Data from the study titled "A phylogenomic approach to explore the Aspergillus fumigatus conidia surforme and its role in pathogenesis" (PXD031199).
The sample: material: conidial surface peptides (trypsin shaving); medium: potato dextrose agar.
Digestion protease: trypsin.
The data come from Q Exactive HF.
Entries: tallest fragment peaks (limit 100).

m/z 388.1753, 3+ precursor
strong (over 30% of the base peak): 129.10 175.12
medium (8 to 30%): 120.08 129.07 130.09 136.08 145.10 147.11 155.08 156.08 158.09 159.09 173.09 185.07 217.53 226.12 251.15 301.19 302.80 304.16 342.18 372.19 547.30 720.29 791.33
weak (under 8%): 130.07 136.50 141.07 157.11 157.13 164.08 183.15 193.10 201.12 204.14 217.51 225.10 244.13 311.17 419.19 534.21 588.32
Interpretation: AGDKAWDDER
Match probability: 0.99
Modifications: none
Stretches of unproven order: A1-G2, D3-K4
Fragment matches: 175.12 [y1]; 304.16 [y2]; 791.33 [y6]; 159.09 [imm. W]; 372.19 [b4]; 129.07 [b2]; 720.29 [y5]; 158.09 [y1-NH3]; 534.21 [y4]; 157.11 [y1-H2O]; 419.19 [y3]